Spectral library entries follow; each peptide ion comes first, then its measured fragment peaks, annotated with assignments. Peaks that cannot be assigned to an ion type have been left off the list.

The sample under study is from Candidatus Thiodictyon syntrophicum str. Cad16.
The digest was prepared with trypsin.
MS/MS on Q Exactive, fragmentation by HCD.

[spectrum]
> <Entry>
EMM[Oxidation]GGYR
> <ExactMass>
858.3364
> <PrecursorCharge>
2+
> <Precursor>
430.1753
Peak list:
#1 m/z: 452.2269; Int: 100 y4
#2 m/z: 268.1357; Int: 49 y5-64^2
#3 m/z: 535.2641; Int: 33 y5-64
#4 m/z: 599.2631; Int: 21 y5
#5 m/z: 175.1197; Int: 18 y1
#6 m/z: 390.1169; Int: 17 b3-18
#7 m/z: 395.2055; Int: 16 y3
#8 m/z: 233.0963; Int: 13 a2
#9 m/z: 338.1834; Int: 10 y2
#10 m/z: 136.0761; Int: 9 Y immonium
#11 m/z: 300.1352; Int: 7 y5^2
#12 m/z: 435.2006; Int: 7 y4-17
#13 m/z: 243.0804; Int: 6 b2-18
#14 m/z: 321.1572; Int: 5 y2-17
#15 m/z: 158.0933; Int: 2 y1-17
#16 m/z: 666.3083; Int: 1 y6-64
#17 m/z: 278.1136; Int: 1 GGY internal
Probability correct: 99%

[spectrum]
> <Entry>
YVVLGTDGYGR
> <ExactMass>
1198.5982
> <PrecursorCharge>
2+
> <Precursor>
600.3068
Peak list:
#1 m/z: 235.1437; Int: 100 a2
#2 m/z: 725.3203; Int: 95 y7
#3 m/z: 263.1388; Int: 93 b2
#4 m/z: 937.4731; Int: 63 y9
#5 m/z: 136.0756; Int: 60 Y immonium
#6 m/z: 838.4047; Int: 58 y8
#7 m/z: 452.2249; Int: 50 y4
#8 m/z: 362.2066; Int: 31 b3
#9 m/z: 185.1643; Int: 14 VL-28 internal
#10 m/z: 668.2983; Int: 9 y6
#11 m/z: 707.3052; Int: 7 y7-18
#12 m/z: 567.2499; Int: 7 y5
#13 m/z: 213.1597; Int: 5 VL internal
#14 m/z: 919.4653; Int: 4 y9-18
#15 m/z: 175.1190; Int: 3 y1
#16 m/z: 158.0924; Int: 2 y1-17
Probability correct: 99%

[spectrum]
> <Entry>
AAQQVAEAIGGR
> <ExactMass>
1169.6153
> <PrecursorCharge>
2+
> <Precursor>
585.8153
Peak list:
#1 m/z: 673.3622; Int: 100 y7
#2 m/z: 772.4301; Int: 50 y8
#3 m/z: 900.4907; Int: 31 y9
#4 m/z: 473.2802; Int: 25 y5
#5 m/z: 289.1608; Int: 21 y3
#6 m/z: 505.7722; Int: 18 y10-18^2
#7 m/z: 399.1991; Int: 16 b4
#8 m/z: 602.3254; Int: 15 y6
#9 m/z: 271.1395; Int: 15 b3
#10 m/z: 257.1241; Int: 8 QQ internal
#11 m/z: 883.4621; Int: 7 y9-17
#12 m/z: 175.1188; Int: 7 y1
#13 m/z: 143.0814; Int: 4 b2
#14 m/z: 201.0867; Int: 4 AE internal
#15 m/z: 171.1127; Int: 3 VA internal
#16 m/z: 232.1405; Int: 3 y2
#17 m/z: 158.0924; Int: 2 y1-17
Probability correct: 99%

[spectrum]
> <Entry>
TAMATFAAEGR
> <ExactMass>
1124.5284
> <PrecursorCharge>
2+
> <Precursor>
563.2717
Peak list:
#1 m/z: 751.3736; Int: 100 y7
#2 m/z: 822.4116; Int: 88 y8
#3 m/z: 953.4507; Int: 79 y9
#4 m/z: 650.3255; Int: 75 y6
#5 m/z: 145.0970; Int: 67 a2
#6 m/z: 173.0920; Int: 66 b2
#7 m/z: 503.2577; Int: 56 y5
#8 m/z: 232.1405; Int: 51 y2
#9 m/z: 432.2197; Int: 34 y4
#10 m/z: 304.1322; Int: 33 b3
#11 m/z: 175.0901; Int: 17 AM-28 internal
#12 m/z: 286.1227; Int: 16 b3-18
#13 m/z: 203.0847; Int: 9 AM internal
#14 m/z: 361.1822; Int: 9 y3
#15 m/z: 804.4005; Int: 8 y8-18
#16 m/z: 935.4398; Int: 8 y9-18
#17 m/z: 367.1845; Int: 7 y7-18^2
#18 m/z: 175.1187; Int: 6 y1
#19 m/z: 468.2239; Int: 5 y9-18^2
#20 m/z: 375.1707; Int: 5 b4
#21 m/z: 402.7025; Int: 4 y8-18^2
#22 m/z: 155.0814; Int: 4 b2-18
#23 m/z: 158.0920; Int: 3 y1-17
#24 m/z: 120.0810; Int: 2 F immonium
Probability correct: 99%